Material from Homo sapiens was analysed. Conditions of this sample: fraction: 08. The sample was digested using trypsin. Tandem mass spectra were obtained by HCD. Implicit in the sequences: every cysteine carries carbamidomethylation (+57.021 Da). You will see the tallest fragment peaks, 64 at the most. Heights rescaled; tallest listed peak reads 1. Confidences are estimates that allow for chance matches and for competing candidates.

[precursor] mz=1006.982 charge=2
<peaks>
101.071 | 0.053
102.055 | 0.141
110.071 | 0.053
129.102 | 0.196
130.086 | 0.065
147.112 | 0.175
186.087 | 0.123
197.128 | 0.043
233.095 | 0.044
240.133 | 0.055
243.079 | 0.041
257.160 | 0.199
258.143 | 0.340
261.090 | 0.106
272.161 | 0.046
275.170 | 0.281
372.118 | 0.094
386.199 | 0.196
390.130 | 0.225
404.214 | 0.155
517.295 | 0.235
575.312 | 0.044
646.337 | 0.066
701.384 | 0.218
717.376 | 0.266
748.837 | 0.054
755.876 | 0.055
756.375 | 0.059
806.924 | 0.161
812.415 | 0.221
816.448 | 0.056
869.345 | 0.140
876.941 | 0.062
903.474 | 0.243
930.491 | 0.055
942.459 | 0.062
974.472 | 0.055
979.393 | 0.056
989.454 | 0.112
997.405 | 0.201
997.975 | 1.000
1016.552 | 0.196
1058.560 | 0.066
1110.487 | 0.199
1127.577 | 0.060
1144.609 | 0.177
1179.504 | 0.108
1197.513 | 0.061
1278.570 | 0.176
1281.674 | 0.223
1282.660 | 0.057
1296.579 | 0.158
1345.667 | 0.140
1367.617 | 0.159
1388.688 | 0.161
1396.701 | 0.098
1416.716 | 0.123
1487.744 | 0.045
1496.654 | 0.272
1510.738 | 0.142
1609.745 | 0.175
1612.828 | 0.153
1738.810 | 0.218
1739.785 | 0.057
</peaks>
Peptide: EMEINDHQLSVAELEQK
Est. probability: 99%
Mods: none | Elemental formula: C84H137N23O32S | Monoisotopic mass: 2011.9521 Da | Explained intensity: 82% | Backbone bonds with an ion: 16 of 16 | Protein match: Potassium-transporting ATPase alpha chain 1 (ATP4A, P20648) | Protein positions: 49-65 | Neutral mass: 2011.949 Da | Residues the ladder does not order: none
Fragment assignments:
<peaks>
101.071 | 0.053 (imm. Q)
102.055 | 0.141 (a1)
110.071 | 0.053 (imm. H)
129.102 | 0.196 (y1-18)
130.086 | 0.065 (y1-17)
147.112 | 0.175 (y1)
186.087 | 0.123 (?)
197.128 | 0.043 (?)
233.095 | 0.044 (a2)
240.133 | 0.055 (?)
243.079 | 0.041 (b2-18)
257.160 | 0.199 (y2-18)
258.143 | 0.340 (y2-17)
261.090 | 0.106 (b2)
272.161 | 0.046 (?)
275.170 | 0.281 (y2)
372.118 | 0.094 (b3-18)
386.199 | 0.196 (y3-18)
390.130 | 0.225 (b3)
404.214 | 0.155 (y3)
517.295 | 0.235 (y4)
575.312 | 0.044 (?)
646.337 | 0.066 (y5)
701.384 | 0.218 (?)
717.376 | 0.266 (y6)
748.837 | 0.054 (b13^2)
755.876 | 0.055 (y13^2)
756.375 | 0.059 (y13^2 isotope)
806.924 | 0.161 (?)
812.415 | 0.221 (y14^2)
816.448 | 0.056 (y7)
869.345 | 0.140 (b7)
876.941 | 0.062 (y15^2)
903.474 | 0.243 (y8)
930.491 | 0.055 (?)
942.459 | 0.062 (y16^2)
974.472 | 0.055 (?)
979.393 | 0.056 (b8-18)
989.454 | 0.112 (?)
997.405 | 0.201 (b8)
997.975 | 1.000 (p-18^2)
1016.552 | 0.196 (y9)
1058.560 | 0.066 (?)
1110.487 | 0.199 (b9)
1127.577 | 0.060 (y10-17)
1144.609 | 0.177 (y10)
1179.504 | 0.108 (b10-18)
1197.513 | 0.061 (b10)
1278.570 | 0.176 (b11-18)
1281.674 | 0.223 (y11)
1282.660 | 0.057 (?)
1296.579 | 0.158 (b11)
1345.667 | 0.140 (?)
1367.617 | 0.159 (b12)
1388.688 | 0.161 (?)
1396.701 | 0.098 (y12)
1416.716 | 0.123 (?)
1487.744 | 0.045 (?)
1496.654 | 0.272 (b13)
1510.738 | 0.142 (y13)
1609.745 | 0.175 (b14)
1612.828 | 0.153 (?)
1738.810 | 0.218 (b15)
1739.785 | 0.057 (?)
</peaks>